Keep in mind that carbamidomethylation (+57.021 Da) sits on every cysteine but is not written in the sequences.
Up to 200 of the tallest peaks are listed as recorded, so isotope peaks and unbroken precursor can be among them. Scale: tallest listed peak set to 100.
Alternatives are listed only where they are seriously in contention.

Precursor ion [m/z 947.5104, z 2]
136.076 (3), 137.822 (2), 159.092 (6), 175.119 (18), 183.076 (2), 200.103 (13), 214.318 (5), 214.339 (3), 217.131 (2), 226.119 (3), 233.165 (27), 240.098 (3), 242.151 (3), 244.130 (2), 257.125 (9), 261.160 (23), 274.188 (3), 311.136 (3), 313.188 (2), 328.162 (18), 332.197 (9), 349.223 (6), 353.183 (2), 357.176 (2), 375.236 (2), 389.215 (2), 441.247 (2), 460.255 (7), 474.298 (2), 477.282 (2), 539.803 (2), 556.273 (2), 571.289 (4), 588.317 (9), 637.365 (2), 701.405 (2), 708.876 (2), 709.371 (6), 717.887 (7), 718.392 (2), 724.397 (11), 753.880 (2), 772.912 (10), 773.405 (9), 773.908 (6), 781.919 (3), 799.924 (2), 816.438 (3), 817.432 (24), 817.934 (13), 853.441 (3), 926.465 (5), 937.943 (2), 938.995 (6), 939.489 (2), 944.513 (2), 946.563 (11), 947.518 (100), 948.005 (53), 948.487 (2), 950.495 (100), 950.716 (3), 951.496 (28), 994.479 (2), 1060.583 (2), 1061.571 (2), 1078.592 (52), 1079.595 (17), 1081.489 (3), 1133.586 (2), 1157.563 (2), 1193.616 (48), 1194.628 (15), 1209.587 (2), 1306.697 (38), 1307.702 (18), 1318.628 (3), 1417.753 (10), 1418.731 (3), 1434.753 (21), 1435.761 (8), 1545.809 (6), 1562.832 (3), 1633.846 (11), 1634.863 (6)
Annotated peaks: -
Top hit: unknown
Neutral mass: 1893.006 Da

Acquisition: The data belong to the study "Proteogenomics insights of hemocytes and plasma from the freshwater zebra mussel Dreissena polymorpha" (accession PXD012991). The sample originates from Dreissena polymorpha. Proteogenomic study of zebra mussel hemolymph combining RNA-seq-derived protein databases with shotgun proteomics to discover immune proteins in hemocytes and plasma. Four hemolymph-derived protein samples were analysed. Digestion of the proteins employed trypsin. Mass spectrometer used: Q Exactive.